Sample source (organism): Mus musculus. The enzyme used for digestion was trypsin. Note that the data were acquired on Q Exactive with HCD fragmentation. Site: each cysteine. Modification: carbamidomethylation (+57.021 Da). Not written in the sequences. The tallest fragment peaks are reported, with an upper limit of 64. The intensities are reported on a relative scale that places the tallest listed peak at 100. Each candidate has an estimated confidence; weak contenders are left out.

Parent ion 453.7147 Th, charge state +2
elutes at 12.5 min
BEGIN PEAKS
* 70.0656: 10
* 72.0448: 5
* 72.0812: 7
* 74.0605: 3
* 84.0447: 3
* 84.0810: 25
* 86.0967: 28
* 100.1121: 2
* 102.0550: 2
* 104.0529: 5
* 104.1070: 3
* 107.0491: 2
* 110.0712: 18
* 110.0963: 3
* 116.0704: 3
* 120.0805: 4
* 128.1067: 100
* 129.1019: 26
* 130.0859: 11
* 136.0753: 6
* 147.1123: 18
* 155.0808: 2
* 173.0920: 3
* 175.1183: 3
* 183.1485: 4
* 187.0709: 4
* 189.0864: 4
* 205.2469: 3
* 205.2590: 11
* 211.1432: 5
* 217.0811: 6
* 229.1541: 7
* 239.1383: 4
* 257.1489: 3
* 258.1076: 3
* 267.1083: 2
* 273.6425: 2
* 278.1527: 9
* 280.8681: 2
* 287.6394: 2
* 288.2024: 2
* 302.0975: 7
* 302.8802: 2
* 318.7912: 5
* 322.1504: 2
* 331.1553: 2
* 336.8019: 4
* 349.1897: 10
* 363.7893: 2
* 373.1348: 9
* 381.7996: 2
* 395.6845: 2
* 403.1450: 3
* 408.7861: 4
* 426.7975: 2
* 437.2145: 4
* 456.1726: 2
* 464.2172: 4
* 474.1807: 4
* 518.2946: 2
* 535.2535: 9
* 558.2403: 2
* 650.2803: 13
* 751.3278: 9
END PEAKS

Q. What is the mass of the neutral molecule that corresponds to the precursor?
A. Result 905.415 Da; calc: (m/z − 1.00728) × 2.

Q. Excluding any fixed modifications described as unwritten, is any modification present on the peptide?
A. Yes - acetylation on the N-terminus.

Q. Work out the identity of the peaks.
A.
* 147.1123 = y1 +K
* 278.1527 = y2 +M
* 349.1897 = y3 +A
* 464.2172 = y4 +D
* 535.2535 = y5 +A
* 650.2803 = y6 +D
* 751.3278 = y7 +T
* 257.1489 = b2 +(ac)-LT
* 558.2403 = b5 +DAD
* 129.1019 = y1-H2O
* 130.0859 = y1-NH3
* 239.1383 = b2-H2O
* 128.1067 = a1
* 229.1541 = a2
* 187.0709 = internal-DA
* 189.0864 = internal-TD-CO
* 217.0811 = internal-TD
* 258.1076 = internal-ADA
* 302.0975 = internal-DAD
* 373.1348 = internal-DADA
* 403.1450 = internal-TDAD
* 74.0605 = T immonium
* 84.0810 = K-NH3 immonium
* 86.0967 = L/I immonium
* 104.0529 = M immonium

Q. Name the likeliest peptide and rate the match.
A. (ac)-LTDADAMK - fairly high

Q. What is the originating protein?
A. ATP synthase F(1) complex subunit alpha, mitochondrial (Atp5f1a, Q03265), residues 263 to 270.

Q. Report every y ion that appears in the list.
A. y1, y2, y3, y4, y5, y6 and y7.

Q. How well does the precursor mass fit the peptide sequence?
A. theoretical_mz=453.7155; error=-1.7 ppm.